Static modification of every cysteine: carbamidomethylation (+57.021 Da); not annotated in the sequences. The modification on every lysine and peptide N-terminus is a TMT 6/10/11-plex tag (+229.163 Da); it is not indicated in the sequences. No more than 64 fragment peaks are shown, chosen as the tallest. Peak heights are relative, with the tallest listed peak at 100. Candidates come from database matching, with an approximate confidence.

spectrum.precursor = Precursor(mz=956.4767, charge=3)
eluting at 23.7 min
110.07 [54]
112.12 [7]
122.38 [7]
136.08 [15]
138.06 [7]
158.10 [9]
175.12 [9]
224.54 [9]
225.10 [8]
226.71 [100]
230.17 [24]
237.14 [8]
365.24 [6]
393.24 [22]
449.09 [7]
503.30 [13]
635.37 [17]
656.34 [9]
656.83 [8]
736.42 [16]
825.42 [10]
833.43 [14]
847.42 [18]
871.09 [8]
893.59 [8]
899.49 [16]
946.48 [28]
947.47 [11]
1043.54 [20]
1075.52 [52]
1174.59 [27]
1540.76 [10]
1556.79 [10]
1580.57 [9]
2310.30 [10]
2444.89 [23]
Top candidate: YIETYGSLNNGDHVENAEESLAGR
Match confidence: fairly high
Elemental formula: C119[13C]4H188N33[15N]O45 | Monoisotopic mass: 2866.3572 Da | Precursor error: +17.8 ppm | Cleavages seen: 11 of 23 | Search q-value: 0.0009 | Observed mass: 2866.408 Da
Ions assigned:
* 110.07 = immonium H
* 1075.52 = y10
* 946.48 = y9
* 1174.59 = y11
* 230.17 = tag ion
* 393.24 = b1
* 1043.54 = b7
* 847.42 = b13²⁺
* 635.37 = b3
* 736.42 = b4
* 899.49 = b5
* 136.08 = immonium Y
* 503.30 = y5
* 947.47 = y18-H2O²⁺
* 1556.79 = b12
* 175.12 = y1
* 656.34 = y12²⁺
* 158.10 = y1-NH3
* 656.83 = y12²⁺ iso1
* 237.14 = internal HV

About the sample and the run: The material is from Arabidopsis thaliana. Experimental condition: material: whole seedlings. Protease: trypsin. Setup: Q Exactive, HCD.